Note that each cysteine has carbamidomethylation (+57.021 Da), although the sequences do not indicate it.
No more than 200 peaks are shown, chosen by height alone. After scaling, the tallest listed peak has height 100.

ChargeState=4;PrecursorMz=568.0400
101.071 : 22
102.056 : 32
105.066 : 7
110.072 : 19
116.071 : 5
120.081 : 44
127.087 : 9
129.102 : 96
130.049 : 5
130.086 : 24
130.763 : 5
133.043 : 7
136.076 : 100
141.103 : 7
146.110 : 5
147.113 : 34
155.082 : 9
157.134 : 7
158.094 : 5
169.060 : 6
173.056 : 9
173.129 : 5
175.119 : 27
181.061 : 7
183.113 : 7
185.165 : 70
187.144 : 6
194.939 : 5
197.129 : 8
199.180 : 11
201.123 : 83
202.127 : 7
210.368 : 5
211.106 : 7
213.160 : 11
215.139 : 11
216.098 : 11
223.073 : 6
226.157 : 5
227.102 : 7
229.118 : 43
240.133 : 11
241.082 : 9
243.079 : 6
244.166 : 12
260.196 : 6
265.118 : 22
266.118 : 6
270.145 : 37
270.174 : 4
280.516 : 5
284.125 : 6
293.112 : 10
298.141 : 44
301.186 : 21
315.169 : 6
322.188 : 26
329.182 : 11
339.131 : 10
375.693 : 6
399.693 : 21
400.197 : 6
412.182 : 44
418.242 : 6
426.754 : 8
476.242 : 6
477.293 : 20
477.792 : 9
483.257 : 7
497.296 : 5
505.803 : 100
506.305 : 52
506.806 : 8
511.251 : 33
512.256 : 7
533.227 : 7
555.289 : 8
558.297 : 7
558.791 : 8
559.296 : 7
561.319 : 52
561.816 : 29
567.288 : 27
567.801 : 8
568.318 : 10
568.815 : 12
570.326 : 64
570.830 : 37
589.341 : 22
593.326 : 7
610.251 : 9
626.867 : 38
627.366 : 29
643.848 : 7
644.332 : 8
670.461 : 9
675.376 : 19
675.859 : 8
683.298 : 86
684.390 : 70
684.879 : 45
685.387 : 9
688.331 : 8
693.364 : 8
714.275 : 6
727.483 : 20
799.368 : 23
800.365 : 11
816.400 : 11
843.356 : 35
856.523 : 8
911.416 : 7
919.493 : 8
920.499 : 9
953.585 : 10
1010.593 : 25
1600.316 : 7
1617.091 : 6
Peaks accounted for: y_1 147.113, y_2 244.166, y_3 301.186, y_6 670.461, y_7 727.483, y_8 856.523, y_9 953.585, y_9++ 477.293, y_10 1010.593, y_10++ 505.803, y_11++ 570.326, y_12++ 626.867, y_12+++ 418.242, y_1-H2O 129.102, y_1-NH3 130.086, y_2-H2O 226.157, y_10-NH3++ 497.296, y_11-H2O++ 561.319, y_13-H2O++ 675.376, y_13-NH3++ 675.859, b_2-CH4SO 241.082, internal-EGP 284.125, imm. E 102.056, y_9++ isotope 477.792, y_10++ isotope 506.305, y_10++ 2nd isotope 506.806, y_11-H2O++ isotope 561.816, y_11++ isotope 570.830, y_12++ isotope 627.366
ID: [Acetyl]-M[Oxidation]DVNVGDIDIEGPEGKLKGPK (secure)
Chemical formula: C97H161N25O35S
Calculated mass: 2268.1308 Da
Intensity explained: 35%
Organism: Homo sapiens
Measured neutral mass: 2268.131 Da

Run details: The biological material was derived from Homo sapiens. The sample: material: peripheral blood mononuclear cells; treatment: inflammatory stimulation plus dexamethasone; extract: nuclear proteins; method: Q Exactive LC-MS/MS. The protease used was trypsin. Ions fragmented via HCD.